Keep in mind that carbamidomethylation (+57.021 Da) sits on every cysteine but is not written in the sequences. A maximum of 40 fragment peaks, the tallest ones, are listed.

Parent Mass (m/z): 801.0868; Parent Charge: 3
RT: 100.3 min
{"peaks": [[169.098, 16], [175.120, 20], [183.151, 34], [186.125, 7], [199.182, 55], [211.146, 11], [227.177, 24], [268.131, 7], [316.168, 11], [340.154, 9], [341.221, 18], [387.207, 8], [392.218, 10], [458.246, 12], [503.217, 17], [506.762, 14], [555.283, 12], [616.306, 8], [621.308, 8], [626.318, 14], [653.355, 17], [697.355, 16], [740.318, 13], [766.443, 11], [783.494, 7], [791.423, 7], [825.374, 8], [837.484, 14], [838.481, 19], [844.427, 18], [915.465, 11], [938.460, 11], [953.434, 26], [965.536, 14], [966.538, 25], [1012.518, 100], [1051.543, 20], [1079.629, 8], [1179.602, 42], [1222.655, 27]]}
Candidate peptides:
  IINVGSHCGLQPLPAFAAYSASK	0.99
Mods: only the fixed ones
Precursor mass error: +5.2 ppm
Matched intensity: 68%
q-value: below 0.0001
Protein: Short-chain dehydrogenase/reductase (BmSDR1, D4Q9I1)
Position in protein: 144-166
Organism: Bombyx mori
Order not shown by the fragments: V4-G9, P12-L13, S20-K23
Fragment assignments:
| m/z | ion |
|---|---|
| 392.218 | y4 |
| 555.283 | y5 |
| 626.318 | y6 |
| 697.355 | y7 |
| 844.427 | y8 |
| 915.465 | y9 |
| 1012.518 | y10 |
| 506.762 | y10 2+ |
| 1222.655 | y12 |
| 227.177 | b2 |
| 341.221 | b3 |
| 938.460 | b9 |
| 1051.543 | b10 |
| 1179.602 | b11 |
| 199.182 | a2 |
| 169.098 | PA internal |
| 183.151 | PL-CO internal |
| 211.146 | PL internal |
| 316.168 | PAF internal |
| 387.207 | PAFA internal |
| 458.246 | PAFAA internal |
| 621.308 | PAFAAY internal |

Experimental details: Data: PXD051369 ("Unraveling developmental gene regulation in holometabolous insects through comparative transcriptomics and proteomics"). The sample was obtained from Bombyx mori. Experimental condition: material: whole animal; time: egg, freshly laid (white); stage: egg. Peptides were generated by digestion with trypsin. Measured on Orbitrap Exploris 480 (HCD).